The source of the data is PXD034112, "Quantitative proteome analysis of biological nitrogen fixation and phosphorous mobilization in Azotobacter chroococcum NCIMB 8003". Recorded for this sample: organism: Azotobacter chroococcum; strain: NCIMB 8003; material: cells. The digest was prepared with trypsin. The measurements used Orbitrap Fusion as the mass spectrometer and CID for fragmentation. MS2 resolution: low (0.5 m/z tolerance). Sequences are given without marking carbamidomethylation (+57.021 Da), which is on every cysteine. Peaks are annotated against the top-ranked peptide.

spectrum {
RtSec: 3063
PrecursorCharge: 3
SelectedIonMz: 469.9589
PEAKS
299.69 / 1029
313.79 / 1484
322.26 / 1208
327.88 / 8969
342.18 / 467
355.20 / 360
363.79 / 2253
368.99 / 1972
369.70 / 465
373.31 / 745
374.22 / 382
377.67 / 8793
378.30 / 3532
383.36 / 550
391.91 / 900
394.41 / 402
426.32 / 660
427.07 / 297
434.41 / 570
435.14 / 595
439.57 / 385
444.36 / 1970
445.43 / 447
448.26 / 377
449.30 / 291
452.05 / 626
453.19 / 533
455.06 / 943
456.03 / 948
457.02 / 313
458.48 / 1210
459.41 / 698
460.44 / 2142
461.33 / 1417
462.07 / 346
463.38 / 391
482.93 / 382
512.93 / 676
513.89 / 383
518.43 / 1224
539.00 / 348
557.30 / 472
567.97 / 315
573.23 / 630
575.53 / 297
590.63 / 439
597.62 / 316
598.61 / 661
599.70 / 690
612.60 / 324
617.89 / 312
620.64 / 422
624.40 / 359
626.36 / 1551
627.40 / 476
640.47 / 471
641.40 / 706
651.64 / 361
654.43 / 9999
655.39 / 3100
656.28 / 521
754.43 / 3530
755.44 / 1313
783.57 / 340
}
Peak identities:
  313.79 b6++
  327.88 y6++
  373.31 y3+
  377.67 b7++
  391.91 y7++
  444.36 y4+
  445.43 y4+ iso1
  448.26 y8++
  518.43 b10++
  557.30 y5+
  626.36 b6+
  627.40 b6+ iso1
  654.43 y6+
  655.39 y6+ iso1
  754.43 b7+
  755.44 b7+ iso1
First choice: ARDLGLQPLAVVR, 0.99
Modifications: none; Formula: C62H110N20O17; Error: +13.5 ppm; Backbone bonds with an ion: 6 of 12; Order not fixed by the main ion series: A1-G5, V11-R13